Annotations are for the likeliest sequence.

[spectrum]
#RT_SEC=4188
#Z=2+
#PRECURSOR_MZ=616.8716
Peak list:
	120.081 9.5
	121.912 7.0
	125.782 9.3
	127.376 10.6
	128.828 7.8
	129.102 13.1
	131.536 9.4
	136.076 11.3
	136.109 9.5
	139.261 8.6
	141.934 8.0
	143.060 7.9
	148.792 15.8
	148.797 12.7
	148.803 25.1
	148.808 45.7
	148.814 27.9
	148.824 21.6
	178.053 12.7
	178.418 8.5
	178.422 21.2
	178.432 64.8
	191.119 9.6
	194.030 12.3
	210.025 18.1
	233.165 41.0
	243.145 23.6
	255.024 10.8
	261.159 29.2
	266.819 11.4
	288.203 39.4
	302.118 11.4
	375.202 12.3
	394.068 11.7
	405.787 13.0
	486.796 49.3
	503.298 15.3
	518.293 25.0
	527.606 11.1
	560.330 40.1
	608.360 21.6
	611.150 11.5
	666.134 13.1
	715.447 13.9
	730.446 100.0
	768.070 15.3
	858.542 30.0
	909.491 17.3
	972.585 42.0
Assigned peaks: 730.446 = y6, 486.796 = y8(2+), 972.585 = y8, 233.165 = a2, 560.330 = y9(2+), 288.203 = y2, 858.542 = y7, 261.159 = b2, 518.293 = y4, 243.145 = b2-H2O, 608.360 = p-NH3(2+), 503.298 = b4, 715.447 = b6, 375.202 = b3, 120.081 = imm F
Peptide call: LFNKLVTELR
Reliability: almost certain, 99%
Elemental formula: C57H97N15O15
Calculated mass: 1231.7289 Da
Explained intensity: 48%
Bonds covered: 6 of 9
Precursor neutral mass: 1231.729 Da
Peptide ends: one end was not made by the enzyme
Stretches of unproven order: L5-V6, T7-E8, L9-R10

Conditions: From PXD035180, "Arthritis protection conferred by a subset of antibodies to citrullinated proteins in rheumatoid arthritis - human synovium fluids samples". Material from Homo sapiens was analysed. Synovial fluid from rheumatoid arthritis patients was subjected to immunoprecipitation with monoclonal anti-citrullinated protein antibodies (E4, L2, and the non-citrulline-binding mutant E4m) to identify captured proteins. Conditions of this sample: material: synovial fluid, immunoprecipitated; clinical group: rheumatoid arthritis. Protein cleavage by trypsin. Instrument: Orbitrap Fusion Lumos; fragmentation: HCD.